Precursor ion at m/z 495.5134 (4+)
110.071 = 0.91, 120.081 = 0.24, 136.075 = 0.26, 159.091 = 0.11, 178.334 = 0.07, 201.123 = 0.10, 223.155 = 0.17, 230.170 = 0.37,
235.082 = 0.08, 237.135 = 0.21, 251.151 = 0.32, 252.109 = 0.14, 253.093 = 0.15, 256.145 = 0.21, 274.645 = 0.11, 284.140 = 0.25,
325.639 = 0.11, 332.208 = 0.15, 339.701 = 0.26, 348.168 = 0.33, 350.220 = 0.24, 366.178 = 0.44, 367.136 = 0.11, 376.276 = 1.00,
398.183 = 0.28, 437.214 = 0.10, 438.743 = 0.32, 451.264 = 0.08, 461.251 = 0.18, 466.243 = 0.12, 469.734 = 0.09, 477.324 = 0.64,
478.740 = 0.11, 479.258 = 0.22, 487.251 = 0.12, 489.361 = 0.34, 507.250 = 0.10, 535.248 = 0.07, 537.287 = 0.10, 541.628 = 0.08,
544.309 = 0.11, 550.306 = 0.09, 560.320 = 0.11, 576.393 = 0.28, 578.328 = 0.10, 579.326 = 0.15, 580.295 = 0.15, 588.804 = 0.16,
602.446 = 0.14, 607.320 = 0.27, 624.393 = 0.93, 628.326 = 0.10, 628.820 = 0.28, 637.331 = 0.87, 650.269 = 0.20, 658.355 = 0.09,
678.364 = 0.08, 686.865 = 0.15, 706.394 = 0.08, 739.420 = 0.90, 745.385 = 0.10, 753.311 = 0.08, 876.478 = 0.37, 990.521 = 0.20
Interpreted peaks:
- y1, 376.276
- y2, 477.324
- y3, 624.393
- y4, 739.420
- y5, 876.478
- y5++, 438.743
- y6, 990.521
- y7++, 588.804
- y8++, 637.331
- y9++, 686.865
- y11+++, 541.628
- b6, 607.320
- b7, 706.394
- y6-NH3++, 487.251
- y7-NH3++, 580.295
- y8-H2O++, 628.326
- y8-NH3++, 628.820
- a6, 579.326
- internal HL-CO, 223.155
- internal VH, 237.135
- internal HL, 251.151
- internal NH, 252.109
- internal HD, 253.093
- internal PW-CO, 256.145
- internal PW, 284.140
- internal EVH-H2O, 348.168
- internal VHL, 350.220
- internal EVH, 366.178
- internal NHD, 367.136
- internal PWN, 398.183
- internal AEVH, 437.214
- internal EVHL, 479.258
- internal PWNHD, 650.269
- immonium H, 110.071
- immonium F, 120.081
- immonium W, 159.091
- cleaved tag, 230.170
Peptide: GAEVHLVPWNHDFTK[+229.1629] [almost certain]
Mods: a TMT 6/10/11-plex tag on K15
Chemical formula: C89[13C]4H136N23[15N]O24
Monoisotopic mass: 1978.0264 Da
Protein: Carbamoyl-phosphate synthase [ammonia], mitochondrial (CPS1, P31327)
Protein positions: 239-253
Organism: Homo sapiens
Order taken from the database: G1-V4, H5-L6

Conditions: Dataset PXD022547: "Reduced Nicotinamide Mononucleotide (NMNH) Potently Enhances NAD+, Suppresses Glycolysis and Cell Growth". This one is from Homo sapiens. Experimental condition: material: cultured cells. Digestion enzyme: trypsin. Instrument used: Orbitrap Fusion Lumos. Fragmentation used: HCD.